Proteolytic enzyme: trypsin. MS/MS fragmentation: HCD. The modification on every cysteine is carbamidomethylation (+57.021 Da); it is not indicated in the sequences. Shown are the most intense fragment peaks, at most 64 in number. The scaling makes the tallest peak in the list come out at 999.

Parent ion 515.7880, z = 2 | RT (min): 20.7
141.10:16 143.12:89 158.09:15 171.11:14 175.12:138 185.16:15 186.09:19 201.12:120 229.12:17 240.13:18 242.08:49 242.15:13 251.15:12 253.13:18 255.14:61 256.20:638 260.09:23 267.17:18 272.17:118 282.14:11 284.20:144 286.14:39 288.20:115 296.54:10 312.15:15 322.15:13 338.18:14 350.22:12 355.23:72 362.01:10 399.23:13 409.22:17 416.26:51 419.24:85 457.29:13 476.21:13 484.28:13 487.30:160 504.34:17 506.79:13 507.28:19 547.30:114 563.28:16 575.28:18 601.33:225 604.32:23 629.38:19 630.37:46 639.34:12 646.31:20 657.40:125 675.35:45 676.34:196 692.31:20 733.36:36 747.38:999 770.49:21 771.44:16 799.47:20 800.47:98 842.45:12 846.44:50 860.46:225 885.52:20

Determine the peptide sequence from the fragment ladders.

For the precursor at m/z 515.7880 in charge state 2+, the neutral mass is 1029.561 Da.

In the y series, reading runs from the C-terminus and begins at water plus a proton (19.018):
y1 175.12: +156.10 = R
y2 272.17: +97.05 = P
y3 419.24: +147.07 = F
y4 547.30: +128.06 = Q
y5 676.34: +129.04 = E
y6 747.38: +71.04 = A
y7 860.46: +113.08 = L/I
MH+ - last y ion: 170.11 = maybe A + V, or G + L/I; order not shown

Start at 1.007 (a proton) and follow the b series from the N-terminus:
b? 171.11: +170.10 = maybe A + V, or G + L/I; order not shown
b? 284.20: +113.09 = L/I
b? 355.23: +71.03 = A
b? 484.28: +129.05 = E

Together the steps give [170.10 Da]LAEQFPR, with each open stretch written as its mass. Any L could be I.

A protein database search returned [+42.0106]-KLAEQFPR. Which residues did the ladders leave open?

170.10: [+42.0106]-K, 170.106 by calculation
Calculated mass 1029.561 Da; observed 1029.561 Da.

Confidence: 99%
Explained peaks: a(1) (143.12); y(1)-NH3 (158.09); b(1) (171.11); y(1) (175.12); y(2)-NH3 (255.14); a(2) (256.20); b(2)-NH3 (267.17); y(2) (272.17); b(2) (284.20); b(3) (355.23); y(3) (419.24); int AEQF (476.21); b(4) (484.28); prec-NH3(2+) (507.28); y(4) (547.30); y(5) (676.34); y(6) (747.38); y(7)-H2O (842.45); y(7) (860.46)